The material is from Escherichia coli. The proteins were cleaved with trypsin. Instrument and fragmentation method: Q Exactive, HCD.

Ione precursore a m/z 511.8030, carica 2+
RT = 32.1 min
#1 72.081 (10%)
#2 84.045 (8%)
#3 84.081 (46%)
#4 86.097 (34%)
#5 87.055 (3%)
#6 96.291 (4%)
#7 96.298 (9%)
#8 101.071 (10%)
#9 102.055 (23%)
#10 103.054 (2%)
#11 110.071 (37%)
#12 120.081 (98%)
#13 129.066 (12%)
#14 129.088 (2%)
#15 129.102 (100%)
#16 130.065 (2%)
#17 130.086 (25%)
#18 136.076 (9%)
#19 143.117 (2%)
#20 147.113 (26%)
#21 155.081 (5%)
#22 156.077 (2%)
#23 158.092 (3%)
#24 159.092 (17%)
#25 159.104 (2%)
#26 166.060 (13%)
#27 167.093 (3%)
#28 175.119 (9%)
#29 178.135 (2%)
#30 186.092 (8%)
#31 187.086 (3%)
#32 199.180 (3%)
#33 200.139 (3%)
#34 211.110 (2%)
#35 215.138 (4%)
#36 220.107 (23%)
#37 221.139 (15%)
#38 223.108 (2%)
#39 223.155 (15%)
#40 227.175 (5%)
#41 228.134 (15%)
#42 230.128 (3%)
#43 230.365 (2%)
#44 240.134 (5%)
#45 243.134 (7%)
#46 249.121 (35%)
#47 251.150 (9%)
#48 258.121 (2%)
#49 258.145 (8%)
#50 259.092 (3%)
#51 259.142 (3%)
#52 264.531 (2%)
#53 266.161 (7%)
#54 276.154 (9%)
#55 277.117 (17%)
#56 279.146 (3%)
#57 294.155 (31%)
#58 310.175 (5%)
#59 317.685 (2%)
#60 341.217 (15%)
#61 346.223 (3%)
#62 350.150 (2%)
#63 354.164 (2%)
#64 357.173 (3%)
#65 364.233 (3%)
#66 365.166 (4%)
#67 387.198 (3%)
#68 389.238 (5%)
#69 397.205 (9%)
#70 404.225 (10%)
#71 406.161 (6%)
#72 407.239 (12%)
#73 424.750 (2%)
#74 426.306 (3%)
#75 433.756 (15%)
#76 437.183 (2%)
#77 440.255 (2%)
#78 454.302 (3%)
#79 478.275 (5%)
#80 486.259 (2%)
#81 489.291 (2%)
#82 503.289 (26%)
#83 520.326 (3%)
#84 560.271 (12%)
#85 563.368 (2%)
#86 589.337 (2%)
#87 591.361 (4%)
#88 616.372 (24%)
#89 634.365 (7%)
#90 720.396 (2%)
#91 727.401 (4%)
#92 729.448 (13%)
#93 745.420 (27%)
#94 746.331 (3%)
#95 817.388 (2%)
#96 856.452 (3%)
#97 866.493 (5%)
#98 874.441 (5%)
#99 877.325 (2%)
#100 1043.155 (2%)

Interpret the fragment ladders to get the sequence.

Charge 2+ and m/z 511.8030 put the neutral mass of the precursor at 1021.591 Da.

Series: y; read from: C-terminus; start: water plus a proton (19.018):
y1 147.113: +128.095 = K
y2 276.154: +129.041 = E
y3 389.238: +113.084 = L/I
y? 729.448: +340.210 = an unread stretch
From the last y ion to the whole peptide (MH+): 293.15 = possibly H + R (order not shown)

b ladder as read from the N-terminus, with a proton (1.007) as the base:
b2 294.155: +293.148 = possibly H + R (order not shown)
b3 407.239: +113.084 = L/I
b4 520.326: +113.087 = L/I
b5 634.365: +114.039 = N
Last b ion to MH+ minus water: 370.22 = an unread stretch

What the steps support is <293.148>LLNLEK; they leave the rest open. Each L may be isoleucine.

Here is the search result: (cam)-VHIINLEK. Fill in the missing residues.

The gap of 293.148 is (cam)-VH, calculated 293.149.
Whole peptide: calculated 1021.592 Da, measured 1021.591.

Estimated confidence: 90%
Fragment annotation: [(147.113, "y1"), (276.154, "y2"), (389.238, "y3"), (729.448, "y6"), (433.756, "y7++"), (294.155, "b2"), (407.239, "b3"), (520.326, "b4"), (634.365, "b5"), (317.685, "b5++"), (130.086, "y1-NH3"), (258.145, "y2-H2O"), (486.259, "y4-NH3"), (424.750, "y7-H2O++"), (129.102, "a1"), (266.161, "a2"), (341.217, "internal IIN"), (357.173, "internal NLE"), (364.233, "internal HII"), (454.302, "internal IINL"), (478.275, "internal HIIN"), (72.081, "immonium V"), (84.045, "immonium E-H2O"), (84.081, "immonium K-NH3"), (86.097, "immonium L/I"), (87.055, "immonium N"), (102.055, "immonium E"), (110.071, "immonium H")]